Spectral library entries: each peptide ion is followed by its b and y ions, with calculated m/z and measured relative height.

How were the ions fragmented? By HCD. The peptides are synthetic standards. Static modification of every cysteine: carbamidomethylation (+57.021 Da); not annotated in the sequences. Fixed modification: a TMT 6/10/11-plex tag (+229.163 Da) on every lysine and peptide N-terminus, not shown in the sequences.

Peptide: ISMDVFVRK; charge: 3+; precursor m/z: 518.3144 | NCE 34
316.226	1	y(3)++
343.254	4	b(1)
376.276	7	y(1)
389.760	1	y(4)++
430.286	2	b(2)
439.295	100	y(5)++
561.327	1	b(3)
562.328	1	y(7)++
589.334	3	b(8)++
605.844	9	y(8)++
676.354	43	b(4)
775.422	7	b(5)
922.491	3	b(6)

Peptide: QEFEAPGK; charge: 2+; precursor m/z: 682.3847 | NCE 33
358.229	41	b(1)
376.276	24	y(1)
433.297	8	y(2)
487.271	36	b(2)
530.350	100	y(3)
601.387	40	y(4)
634.340	17	b(3)
730.430	17	y(5)
763.382	47	b(4)
834.419	47	b(5)
877.498	25	y(6)
988.494	4	b(7)
1006.541	20	y(7)

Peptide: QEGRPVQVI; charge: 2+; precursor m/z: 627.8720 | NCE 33
132.102	9	y(1)
231.170	21	y(2)
350.701	18	b(4)++
358.229	33	b(1)
359.229	9	y(3)
448.761	18	b(6)++
449.261	9	y(8)++
487.271	45	b(2)
512.790	67	b(7)++
555.350	15	y(5)
562.325	100	b(8)++
700.394	18	b(4)
768.473	48	y(7)
896.515	6	b(6)
897.515	24	y(8)
1024.574	6	b(7)